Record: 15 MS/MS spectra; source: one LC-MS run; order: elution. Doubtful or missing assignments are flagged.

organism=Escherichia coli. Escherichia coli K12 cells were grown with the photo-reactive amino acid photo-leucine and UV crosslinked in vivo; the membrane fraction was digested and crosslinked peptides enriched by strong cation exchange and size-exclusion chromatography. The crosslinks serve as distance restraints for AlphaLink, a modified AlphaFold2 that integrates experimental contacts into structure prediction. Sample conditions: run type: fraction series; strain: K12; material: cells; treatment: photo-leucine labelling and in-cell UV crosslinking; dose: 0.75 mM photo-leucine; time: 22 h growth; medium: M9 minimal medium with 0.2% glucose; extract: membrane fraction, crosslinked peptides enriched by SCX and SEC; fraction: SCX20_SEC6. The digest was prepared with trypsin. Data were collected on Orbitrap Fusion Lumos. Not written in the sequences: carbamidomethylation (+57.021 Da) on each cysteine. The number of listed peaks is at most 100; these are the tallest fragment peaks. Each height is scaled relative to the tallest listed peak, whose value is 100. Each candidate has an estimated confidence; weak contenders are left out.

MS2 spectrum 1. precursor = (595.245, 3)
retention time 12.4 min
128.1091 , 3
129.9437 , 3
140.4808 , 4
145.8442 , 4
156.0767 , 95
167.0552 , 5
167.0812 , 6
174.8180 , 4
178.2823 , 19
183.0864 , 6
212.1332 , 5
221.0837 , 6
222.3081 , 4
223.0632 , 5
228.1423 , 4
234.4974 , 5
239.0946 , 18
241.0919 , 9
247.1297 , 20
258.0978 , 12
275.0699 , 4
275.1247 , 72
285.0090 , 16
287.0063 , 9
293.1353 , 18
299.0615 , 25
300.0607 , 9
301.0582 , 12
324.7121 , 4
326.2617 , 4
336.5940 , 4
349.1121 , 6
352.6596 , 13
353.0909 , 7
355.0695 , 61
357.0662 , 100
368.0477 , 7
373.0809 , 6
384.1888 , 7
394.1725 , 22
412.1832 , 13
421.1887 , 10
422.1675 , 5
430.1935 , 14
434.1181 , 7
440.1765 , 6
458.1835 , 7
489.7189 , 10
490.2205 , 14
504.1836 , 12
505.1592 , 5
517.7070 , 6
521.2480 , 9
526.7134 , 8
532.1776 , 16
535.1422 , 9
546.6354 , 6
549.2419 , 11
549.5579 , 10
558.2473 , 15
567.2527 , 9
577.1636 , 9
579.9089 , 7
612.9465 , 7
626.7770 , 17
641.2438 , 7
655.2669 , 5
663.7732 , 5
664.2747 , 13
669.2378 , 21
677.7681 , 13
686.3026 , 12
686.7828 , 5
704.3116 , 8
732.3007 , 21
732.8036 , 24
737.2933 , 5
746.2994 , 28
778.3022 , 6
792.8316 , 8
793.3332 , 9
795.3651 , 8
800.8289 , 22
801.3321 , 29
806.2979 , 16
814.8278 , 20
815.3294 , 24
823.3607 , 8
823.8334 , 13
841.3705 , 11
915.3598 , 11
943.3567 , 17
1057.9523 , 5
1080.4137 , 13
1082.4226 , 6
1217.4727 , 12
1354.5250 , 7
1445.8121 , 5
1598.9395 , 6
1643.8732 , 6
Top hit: ANTEEFCISCHEMR (50%)
Peak identities: 732.3007 y5

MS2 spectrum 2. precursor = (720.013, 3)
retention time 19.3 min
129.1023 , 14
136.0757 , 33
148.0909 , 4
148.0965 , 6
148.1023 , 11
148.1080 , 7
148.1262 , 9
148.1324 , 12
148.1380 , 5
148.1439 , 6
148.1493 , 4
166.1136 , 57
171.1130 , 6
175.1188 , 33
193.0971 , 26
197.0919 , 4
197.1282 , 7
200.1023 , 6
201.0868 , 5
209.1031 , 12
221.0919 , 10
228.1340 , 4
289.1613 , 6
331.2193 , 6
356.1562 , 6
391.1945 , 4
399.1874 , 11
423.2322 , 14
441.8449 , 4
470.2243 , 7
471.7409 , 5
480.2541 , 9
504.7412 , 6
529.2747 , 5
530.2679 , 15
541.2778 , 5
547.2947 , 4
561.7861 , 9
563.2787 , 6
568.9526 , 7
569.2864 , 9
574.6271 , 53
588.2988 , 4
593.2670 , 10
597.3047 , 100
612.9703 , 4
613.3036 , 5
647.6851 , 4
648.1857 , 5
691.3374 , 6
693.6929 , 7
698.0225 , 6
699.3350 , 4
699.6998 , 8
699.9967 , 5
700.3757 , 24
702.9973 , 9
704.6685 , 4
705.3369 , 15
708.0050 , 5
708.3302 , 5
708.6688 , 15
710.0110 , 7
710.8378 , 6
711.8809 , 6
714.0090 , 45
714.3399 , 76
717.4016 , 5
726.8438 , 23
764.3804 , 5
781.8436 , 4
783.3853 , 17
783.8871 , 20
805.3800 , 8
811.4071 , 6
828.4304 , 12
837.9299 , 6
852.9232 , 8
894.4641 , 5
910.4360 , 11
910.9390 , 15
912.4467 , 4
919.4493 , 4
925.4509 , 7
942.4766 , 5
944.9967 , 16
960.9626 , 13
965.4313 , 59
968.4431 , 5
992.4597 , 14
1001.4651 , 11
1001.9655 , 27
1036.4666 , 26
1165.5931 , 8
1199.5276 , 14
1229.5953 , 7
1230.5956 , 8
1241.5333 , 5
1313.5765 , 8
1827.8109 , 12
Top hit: no confident match

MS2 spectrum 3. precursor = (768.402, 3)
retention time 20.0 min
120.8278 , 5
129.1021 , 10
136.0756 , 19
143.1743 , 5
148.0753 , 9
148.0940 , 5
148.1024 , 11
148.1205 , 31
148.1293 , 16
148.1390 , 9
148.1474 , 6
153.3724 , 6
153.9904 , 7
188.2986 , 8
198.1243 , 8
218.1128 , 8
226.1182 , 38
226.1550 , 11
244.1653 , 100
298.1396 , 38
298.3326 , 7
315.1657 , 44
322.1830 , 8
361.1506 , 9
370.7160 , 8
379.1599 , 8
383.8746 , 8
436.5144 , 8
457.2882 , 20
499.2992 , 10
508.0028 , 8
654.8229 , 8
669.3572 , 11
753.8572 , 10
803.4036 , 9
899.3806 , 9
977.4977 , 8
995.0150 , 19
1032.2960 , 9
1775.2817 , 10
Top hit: none found

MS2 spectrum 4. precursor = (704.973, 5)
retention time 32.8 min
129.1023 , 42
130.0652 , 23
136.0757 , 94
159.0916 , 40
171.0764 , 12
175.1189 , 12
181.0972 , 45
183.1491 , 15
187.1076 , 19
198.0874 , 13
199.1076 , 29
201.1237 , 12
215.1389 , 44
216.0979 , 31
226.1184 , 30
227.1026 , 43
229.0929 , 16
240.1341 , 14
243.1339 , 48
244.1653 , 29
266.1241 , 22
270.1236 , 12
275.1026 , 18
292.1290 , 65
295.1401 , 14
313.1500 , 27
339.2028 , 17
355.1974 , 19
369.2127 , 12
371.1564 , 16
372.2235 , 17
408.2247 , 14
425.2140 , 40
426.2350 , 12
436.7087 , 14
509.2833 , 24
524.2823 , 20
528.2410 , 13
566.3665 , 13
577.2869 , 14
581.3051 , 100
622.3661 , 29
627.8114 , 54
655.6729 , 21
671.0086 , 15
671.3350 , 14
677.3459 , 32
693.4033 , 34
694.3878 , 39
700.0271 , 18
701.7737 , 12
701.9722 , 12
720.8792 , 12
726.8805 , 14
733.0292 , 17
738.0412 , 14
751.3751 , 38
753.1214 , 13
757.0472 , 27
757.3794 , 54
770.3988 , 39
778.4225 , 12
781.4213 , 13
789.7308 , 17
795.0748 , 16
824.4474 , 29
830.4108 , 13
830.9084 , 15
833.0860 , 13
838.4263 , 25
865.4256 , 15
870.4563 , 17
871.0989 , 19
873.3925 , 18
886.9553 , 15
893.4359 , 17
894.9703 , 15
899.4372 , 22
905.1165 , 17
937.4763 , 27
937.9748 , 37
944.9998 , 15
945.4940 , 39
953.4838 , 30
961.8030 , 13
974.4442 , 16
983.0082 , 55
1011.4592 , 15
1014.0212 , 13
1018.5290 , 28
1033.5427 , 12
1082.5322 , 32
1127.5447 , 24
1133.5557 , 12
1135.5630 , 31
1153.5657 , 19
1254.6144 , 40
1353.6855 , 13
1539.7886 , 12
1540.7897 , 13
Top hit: QSATGTKTDTPIQKVPQSISVVTAEEMALHQPK (99%)
Modifications: none
Backbone bonds with an ion: 16 of 32
Protein match: Ferrichrome outer membrane transporter/phage receptor (fhuA, P06971)
Peak identities: 129.1023 y1-H2O, 198.0874 b2-H2O, 216.0979 b2, 244.1653 y2, 295.1401 internal PQS-H2O, 313.1500 internal PQS, 339.2028 internal PIQ, 355.1974 y3-NH3, 371.1564 b4-NH3, 372.2235 y3, 426.2350 internal PQSI, 436.7087 b9-H2O++, 509.2833 y4, 528.2410 b6-H2O, 566.3665 internal PIQKV, 577.2869 y10++, 622.3661 y5, 627.8114 y11++, 655.6729 y18+++, 677.3459 y12++, 693.4033 y6, 726.8805 y13++, 757.3794 b8-H2O, 770.3988 y14++, 824.4474 y7, 870.4563 y16++, 873.3925 b9-NH3, 953.4838 y8, 974.4442 b10-NH3, 983.0082 y18++, 1082.5322 y9, 1135.5630 y10-H2O, 1153.5657 y10, 1254.6144 y11, 1353.6855 y12, 1539.7886 y14, 1540.7897 y14 M+1

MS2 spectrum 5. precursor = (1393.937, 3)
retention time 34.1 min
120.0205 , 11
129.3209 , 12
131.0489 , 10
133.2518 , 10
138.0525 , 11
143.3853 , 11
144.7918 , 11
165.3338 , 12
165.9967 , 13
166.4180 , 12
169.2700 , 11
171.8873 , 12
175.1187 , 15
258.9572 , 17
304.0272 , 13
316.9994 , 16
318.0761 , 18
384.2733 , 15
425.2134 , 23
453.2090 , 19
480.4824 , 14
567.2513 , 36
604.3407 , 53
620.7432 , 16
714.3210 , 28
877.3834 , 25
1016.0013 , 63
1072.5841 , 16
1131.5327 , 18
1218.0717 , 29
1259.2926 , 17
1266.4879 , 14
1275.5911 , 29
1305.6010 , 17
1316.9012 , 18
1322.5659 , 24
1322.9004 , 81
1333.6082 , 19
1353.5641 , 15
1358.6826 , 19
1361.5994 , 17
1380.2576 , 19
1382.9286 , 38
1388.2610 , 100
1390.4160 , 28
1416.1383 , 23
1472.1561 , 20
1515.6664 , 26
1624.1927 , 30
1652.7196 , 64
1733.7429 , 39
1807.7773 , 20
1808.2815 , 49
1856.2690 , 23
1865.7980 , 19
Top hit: not identified

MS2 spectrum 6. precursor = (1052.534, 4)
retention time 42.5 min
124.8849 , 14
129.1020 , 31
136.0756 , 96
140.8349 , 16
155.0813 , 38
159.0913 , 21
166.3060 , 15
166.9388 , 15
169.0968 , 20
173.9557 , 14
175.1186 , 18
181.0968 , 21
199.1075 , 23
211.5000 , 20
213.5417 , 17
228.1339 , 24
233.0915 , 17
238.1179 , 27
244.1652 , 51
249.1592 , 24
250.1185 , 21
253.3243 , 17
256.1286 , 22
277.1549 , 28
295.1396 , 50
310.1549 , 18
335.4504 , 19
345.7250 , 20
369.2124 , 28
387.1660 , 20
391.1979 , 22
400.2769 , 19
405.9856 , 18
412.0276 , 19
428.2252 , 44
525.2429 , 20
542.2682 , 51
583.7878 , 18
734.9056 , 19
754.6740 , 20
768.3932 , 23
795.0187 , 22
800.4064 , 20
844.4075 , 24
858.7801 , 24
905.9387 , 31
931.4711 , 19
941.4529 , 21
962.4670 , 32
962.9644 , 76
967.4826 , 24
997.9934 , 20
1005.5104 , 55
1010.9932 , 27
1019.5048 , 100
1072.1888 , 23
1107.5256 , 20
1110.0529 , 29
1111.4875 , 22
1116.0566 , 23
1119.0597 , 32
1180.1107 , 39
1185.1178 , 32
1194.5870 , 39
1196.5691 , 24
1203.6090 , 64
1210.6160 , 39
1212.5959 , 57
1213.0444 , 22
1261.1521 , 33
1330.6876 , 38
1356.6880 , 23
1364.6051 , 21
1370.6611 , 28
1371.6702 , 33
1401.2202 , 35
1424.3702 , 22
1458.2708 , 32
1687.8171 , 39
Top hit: no confident match

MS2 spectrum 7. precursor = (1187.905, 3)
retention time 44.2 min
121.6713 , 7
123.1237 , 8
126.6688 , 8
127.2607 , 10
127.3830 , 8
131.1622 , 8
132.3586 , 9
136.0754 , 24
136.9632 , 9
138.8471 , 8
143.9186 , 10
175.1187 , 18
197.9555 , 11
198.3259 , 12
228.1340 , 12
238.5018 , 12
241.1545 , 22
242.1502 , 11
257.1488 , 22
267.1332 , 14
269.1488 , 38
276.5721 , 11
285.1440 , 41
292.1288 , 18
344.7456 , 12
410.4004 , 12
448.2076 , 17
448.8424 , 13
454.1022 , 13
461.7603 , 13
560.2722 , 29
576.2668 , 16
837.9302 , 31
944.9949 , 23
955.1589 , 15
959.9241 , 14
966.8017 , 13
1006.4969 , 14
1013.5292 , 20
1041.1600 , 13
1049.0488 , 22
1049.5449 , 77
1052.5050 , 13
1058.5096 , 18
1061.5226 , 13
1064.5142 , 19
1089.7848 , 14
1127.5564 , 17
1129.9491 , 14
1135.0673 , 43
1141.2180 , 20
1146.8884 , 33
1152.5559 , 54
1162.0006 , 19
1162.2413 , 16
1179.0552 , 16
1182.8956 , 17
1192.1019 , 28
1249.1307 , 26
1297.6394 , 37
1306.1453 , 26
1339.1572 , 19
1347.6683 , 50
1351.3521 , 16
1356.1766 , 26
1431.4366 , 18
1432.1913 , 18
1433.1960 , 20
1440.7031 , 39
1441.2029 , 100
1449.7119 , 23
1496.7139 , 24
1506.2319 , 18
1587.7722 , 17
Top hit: no peptide assigned

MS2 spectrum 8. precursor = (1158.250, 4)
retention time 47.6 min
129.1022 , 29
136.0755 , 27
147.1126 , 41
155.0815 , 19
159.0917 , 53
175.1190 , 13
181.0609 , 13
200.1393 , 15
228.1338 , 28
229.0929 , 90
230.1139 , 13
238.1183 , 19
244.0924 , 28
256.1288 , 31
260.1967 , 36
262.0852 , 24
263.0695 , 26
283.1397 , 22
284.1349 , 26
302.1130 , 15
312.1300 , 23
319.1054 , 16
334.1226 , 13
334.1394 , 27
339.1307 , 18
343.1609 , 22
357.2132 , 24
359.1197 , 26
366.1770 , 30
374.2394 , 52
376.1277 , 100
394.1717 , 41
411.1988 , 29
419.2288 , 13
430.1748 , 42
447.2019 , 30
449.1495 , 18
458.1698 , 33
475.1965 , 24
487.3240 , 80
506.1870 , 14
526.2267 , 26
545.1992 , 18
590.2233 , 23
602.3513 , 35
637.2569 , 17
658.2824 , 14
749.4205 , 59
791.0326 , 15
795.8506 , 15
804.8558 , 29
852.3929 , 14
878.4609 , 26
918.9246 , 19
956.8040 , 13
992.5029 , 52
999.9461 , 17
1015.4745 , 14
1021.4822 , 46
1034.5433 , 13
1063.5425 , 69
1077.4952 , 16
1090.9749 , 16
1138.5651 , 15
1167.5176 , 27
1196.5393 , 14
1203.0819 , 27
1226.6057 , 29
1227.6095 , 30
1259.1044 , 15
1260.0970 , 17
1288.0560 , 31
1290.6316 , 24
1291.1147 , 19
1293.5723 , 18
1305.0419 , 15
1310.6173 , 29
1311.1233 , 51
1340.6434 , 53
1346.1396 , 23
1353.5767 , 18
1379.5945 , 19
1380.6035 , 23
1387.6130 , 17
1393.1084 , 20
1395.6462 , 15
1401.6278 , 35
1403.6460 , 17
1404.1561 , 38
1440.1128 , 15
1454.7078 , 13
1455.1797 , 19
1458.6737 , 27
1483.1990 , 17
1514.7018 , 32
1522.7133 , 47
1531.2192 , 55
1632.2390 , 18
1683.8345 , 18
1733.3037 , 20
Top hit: GGNM(ox)VDQDWM(ox)DSSNPGTWTDESRHPDTQLNYANEFDLNIK (90%)
Modifications: oxidation on M4 and oxidation on M10
Backbone bonds with an ion: 19 of 39
Protein match: Protease 7 (ompT, P58603)
Peak identities: 129.1022 y1-H2O, 136.0755 imm(Y), 147.1126 y1, 159.0917 imm(W), 229.0929 b3, 238.1183 internal PGT-H2O, 256.1288 internal PGT, 260.1967 y2, 312.1300 b4-CH4SO, 319.1054 internal GNM(ox), 343.1609 internal VDQ, 357.2132 y3-NH3, 359.1197 internal DQD, 374.2394 y3, 376.1277 b4, 411.1988 b5-CH4SO, 430.1748 internal QDW, 447.2019 a5, 449.1495 internal DWM(ox), 458.1698 b5-NH3, 475.1965 b5, 487.3240 y4, 506.1870 internal NEFD, 526.2267 b6-CH4SO, 545.1992 internal DQDW, 590.2233 b6, 602.3513 y5, 658.2824 internal PGTWTD, 749.4205 y6, 878.4609 y7, 992.5029 y8, 1063.5425 y9, 1226.6057 y10, 1227.6095 y10 M+1, 1260.0970 y21++, 1310.6173 y22++, 1311.1233 y22++ M+1, 1340.6434 y11, 1403.6460 y23++, 1404.1561 y23++ M+1, 1522.7133 y26-NH3++, 1531.2192 y26++

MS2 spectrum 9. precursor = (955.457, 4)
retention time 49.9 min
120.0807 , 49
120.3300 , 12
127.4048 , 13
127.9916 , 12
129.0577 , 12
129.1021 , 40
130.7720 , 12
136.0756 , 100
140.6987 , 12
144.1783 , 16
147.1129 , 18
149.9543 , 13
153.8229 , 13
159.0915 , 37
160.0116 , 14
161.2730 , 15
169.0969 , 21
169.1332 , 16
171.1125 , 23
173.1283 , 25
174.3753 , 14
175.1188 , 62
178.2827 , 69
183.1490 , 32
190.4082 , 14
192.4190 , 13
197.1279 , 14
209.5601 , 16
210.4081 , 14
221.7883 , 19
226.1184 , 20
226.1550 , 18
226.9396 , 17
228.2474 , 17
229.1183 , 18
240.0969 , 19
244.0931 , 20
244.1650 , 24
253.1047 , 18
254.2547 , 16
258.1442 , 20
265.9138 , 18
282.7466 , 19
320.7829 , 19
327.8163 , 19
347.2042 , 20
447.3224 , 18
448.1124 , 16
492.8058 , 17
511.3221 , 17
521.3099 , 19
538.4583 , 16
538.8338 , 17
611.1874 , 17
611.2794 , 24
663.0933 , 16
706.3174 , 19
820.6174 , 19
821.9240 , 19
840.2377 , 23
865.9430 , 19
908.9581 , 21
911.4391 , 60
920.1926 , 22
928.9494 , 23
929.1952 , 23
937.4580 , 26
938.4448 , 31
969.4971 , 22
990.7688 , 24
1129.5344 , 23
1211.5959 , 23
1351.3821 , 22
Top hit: unassigned

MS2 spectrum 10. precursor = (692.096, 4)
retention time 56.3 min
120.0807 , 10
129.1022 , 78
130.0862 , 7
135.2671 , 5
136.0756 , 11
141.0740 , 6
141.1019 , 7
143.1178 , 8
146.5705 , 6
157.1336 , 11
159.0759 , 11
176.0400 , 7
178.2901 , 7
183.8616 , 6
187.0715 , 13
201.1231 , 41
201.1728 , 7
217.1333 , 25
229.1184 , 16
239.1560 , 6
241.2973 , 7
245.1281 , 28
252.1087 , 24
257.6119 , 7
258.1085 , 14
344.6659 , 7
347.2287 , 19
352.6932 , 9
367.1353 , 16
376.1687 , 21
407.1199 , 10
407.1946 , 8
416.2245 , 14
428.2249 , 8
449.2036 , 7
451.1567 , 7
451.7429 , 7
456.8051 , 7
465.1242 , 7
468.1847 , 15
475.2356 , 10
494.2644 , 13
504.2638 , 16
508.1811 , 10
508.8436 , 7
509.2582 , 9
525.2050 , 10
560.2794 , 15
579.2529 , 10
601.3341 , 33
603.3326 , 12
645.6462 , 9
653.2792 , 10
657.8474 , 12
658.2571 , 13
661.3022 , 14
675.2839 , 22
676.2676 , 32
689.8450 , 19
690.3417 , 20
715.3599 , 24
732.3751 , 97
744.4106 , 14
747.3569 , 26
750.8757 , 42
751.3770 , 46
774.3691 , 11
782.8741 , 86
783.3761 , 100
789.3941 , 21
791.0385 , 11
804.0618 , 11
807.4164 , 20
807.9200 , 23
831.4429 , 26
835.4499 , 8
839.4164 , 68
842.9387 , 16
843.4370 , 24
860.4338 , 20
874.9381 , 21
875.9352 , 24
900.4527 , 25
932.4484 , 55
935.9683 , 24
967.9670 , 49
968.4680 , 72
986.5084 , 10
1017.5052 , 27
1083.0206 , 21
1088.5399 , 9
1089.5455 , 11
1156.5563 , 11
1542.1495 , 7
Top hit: DIKPFMVADALADFSRDEHLM(ox)SLK (99%)
Modifications: oxidation on M21
Backbone bonds with an ion: 14 of 23
Protein match: Enterobactin synthase component B (entB, P0ADI5)
Peak identities: 120.0807 imm(F), 129.1022 y1-H2O, 130.0862 y1-NH3, 201.1231 a2, 229.1184 b2, 258.1085 internal ADA, 347.2287 y3, 376.1687 internal PFM, 416.2245 b7++, 428.2249 y7-H2O++, 451.7429 b8++, 475.2356 internal PFMV, 494.2644 y4, 504.2638 internal KPFM, 509.2582 b9++, 601.3341 b5, 645.6462 y17+++, 657.8474 y11-CH4SO++, 661.3022 internal PFMVAD, 689.8450 y11++, 690.3417 y11++ M+1, 715.3599 y12-CH4SO++, 732.3751 b6, 744.4106 y6, 747.3569 y12++, 750.8757 y13-CH4SO++, 751.3770 y13-CH4SO++ M+1, 782.8741 y13++, 783.3761 y13++ M+1, 807.4164 y14-CH4SO++, 807.9200 y14-CH4SO++ M+1, 831.4429 b7, 839.4164 y14++, 842.9387 y15-CH4SO++, 843.4370 y15-CH4SO++ M+1, 874.9381 y15++, 900.4527 y16-CH4SO++, 932.4484 y16++, 935.9683 y17-CH4SO++, 967.9670 y17++, 968.4680 y17++ M+1, 1017.5052 b9, 1083.0206 y19++, 1088.5399 b10, 1089.5455 b10 M+1, 1156.5563 y20++

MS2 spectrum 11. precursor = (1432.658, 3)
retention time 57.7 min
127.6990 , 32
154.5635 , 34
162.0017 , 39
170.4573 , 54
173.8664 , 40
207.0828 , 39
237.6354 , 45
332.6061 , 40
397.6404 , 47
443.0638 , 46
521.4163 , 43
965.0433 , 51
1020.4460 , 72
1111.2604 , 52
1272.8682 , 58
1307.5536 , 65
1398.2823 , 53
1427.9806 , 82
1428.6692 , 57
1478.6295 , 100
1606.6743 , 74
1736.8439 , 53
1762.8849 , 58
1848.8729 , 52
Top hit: unidentified

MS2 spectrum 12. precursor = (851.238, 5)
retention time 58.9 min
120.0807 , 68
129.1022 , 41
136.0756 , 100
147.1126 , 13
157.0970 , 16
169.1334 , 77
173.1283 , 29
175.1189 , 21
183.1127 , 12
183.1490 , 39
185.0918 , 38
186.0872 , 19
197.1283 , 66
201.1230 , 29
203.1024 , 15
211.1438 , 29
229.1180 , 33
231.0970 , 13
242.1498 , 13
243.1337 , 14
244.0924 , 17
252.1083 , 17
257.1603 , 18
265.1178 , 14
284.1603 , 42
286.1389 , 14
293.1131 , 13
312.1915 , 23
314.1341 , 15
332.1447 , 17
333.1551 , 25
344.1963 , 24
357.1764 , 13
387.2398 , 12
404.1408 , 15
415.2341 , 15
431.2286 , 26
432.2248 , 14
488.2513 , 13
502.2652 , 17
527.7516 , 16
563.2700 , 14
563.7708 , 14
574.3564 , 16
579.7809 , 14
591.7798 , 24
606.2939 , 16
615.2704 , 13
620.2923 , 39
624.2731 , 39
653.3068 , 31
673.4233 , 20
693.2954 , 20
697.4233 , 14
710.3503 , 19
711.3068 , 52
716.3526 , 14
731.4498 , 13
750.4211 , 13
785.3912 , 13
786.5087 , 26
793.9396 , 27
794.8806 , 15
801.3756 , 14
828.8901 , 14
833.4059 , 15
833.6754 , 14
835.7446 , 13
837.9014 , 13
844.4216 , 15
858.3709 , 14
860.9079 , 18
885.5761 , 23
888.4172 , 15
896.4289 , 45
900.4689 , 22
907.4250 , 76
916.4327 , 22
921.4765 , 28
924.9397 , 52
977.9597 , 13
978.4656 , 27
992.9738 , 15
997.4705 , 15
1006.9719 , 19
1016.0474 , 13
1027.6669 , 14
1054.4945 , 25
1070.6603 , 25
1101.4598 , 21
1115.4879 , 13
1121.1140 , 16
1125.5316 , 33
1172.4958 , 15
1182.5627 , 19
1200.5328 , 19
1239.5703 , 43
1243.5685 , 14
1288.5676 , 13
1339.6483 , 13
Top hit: unassigned

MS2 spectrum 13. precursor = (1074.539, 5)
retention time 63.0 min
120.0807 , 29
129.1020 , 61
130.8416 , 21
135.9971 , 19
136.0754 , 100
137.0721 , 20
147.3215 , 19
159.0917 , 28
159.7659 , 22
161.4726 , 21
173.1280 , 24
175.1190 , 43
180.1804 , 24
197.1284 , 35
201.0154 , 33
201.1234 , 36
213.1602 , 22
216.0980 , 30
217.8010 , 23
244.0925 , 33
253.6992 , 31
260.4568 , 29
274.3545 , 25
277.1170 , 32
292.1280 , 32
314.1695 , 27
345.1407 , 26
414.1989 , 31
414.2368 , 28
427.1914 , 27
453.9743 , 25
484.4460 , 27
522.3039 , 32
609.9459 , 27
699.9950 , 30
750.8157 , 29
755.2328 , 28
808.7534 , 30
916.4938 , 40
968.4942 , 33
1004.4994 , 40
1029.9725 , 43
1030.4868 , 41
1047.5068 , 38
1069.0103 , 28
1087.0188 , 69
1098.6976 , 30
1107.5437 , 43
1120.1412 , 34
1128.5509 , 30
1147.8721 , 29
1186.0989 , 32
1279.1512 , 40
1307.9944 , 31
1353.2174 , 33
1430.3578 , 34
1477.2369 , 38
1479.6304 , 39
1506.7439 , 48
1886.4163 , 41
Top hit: unknown

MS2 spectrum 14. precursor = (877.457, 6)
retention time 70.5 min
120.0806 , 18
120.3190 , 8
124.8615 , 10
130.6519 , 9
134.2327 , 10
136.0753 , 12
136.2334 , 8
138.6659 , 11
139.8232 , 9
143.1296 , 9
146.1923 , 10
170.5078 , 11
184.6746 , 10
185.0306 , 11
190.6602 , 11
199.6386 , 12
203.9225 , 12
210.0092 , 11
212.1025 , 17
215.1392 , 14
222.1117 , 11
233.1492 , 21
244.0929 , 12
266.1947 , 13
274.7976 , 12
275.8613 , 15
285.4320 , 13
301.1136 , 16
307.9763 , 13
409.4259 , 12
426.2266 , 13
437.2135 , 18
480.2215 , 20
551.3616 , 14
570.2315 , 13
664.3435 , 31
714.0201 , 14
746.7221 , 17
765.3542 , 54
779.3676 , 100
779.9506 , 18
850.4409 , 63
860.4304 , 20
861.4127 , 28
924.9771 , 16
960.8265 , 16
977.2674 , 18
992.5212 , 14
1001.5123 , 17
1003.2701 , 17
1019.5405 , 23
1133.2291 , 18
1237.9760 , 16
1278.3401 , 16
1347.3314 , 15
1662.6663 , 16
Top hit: no peptide assigned

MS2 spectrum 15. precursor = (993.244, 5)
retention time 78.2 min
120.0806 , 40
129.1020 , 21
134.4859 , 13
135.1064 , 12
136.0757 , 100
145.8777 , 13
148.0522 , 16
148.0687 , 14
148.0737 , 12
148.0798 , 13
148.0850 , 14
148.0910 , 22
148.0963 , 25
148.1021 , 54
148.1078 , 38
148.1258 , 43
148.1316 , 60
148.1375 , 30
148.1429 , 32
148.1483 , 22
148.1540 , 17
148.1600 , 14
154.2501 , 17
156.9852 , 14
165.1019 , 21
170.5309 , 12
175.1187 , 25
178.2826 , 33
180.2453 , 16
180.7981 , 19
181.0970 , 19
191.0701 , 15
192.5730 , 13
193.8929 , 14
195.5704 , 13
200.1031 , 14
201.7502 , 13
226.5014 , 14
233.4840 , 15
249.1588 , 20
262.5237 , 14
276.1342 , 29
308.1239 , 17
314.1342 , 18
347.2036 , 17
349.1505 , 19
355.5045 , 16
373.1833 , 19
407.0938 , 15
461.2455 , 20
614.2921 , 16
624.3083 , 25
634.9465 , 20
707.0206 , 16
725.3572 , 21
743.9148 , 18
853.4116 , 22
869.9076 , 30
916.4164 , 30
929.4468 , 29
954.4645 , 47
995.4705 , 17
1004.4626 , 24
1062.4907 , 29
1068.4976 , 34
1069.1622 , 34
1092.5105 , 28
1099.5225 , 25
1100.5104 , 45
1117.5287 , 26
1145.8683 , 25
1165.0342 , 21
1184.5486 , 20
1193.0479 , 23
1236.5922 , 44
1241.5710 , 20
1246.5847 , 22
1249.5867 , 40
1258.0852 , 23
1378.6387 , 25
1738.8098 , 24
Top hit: unassigned